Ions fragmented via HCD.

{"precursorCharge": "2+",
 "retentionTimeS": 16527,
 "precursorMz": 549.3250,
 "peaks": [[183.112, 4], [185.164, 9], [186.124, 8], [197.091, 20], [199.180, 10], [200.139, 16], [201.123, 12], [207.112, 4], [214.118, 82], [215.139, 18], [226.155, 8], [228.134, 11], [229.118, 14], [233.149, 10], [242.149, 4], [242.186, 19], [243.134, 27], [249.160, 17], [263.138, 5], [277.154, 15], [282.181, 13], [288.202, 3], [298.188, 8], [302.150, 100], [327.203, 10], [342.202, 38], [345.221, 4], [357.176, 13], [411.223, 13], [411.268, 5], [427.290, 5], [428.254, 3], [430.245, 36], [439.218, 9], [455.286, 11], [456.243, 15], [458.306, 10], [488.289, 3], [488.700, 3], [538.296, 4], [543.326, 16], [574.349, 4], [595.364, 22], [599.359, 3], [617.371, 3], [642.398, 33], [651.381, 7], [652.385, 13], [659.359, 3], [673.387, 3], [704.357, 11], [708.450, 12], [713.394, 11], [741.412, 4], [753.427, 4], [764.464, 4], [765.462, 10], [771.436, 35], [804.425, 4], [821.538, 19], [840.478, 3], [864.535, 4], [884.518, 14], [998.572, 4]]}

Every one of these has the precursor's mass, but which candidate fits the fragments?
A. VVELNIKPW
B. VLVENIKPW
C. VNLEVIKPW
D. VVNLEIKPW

Answer: C
Totals of matched b and y ions: 4 for A, 4 for B, 10 for C and 4 for D.

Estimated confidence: firm, 99%
Matched peaks: 302.150 y2 | 430.245 y3 | 543.326 y4 | 642.398 y5 | 771.436 y6 | 884.518 y7 | 998.572 y8 | 214.118 b2 | 327.203 b3 | 456.243 b4 | 753.427 y6-H2O | 197.091 b2-NH3 | 439.218 b4-NH3 | 538.296 b5-NH3 | 651.381 b6-NH3 | 186.124 a2 | 200.139 int. NL-CO | 201.123 int. EV-CO | 215.139 int. LE-CO | 226.155 int. KP | 228.134 int. NL | 229.118 int. EV | 242.186 int. IK | 243.134 int. LE | 342.202 int. LEV | 357.176 int. NLE | 455.286 int. LEVI